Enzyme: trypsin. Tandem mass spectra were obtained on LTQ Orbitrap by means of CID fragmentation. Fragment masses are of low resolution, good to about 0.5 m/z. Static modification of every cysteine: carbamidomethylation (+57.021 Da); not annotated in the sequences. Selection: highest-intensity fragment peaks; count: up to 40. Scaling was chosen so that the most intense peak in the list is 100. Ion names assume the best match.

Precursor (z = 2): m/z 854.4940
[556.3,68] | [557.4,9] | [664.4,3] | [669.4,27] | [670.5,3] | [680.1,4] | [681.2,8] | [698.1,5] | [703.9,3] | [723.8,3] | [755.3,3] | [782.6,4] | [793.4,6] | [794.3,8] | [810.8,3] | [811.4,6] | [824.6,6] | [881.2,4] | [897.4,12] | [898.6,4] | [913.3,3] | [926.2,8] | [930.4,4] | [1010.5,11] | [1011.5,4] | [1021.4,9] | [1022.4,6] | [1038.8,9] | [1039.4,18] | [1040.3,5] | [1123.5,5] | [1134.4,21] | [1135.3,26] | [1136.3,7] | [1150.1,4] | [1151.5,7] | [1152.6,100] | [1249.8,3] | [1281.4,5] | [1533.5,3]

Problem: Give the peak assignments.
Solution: 556.3 [y5], 669.4 [y6 +L], 782.6 [y7 +I], 897.4 [y8 +D], 1010.5 [y9 +L], 1123.5 [y10 +L], 811.4 [b8], 926.2 [b9 +D], 1039.4 [b10 +I], 1152.6 [b11 +L], 680.1 [b7-18], 681.2 [b7-17], 793.4 [b8-18], 794.3 [b8-17], 1021.4 [b10-18], 1134.4 [b11-18], 557.4 [y5 M+1], 670.5 [y6 M+1], 1040.3 [b10 M+1]

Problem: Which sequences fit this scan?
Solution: ANQIGTLLDILPGQVR
Confidence in the match: 0.99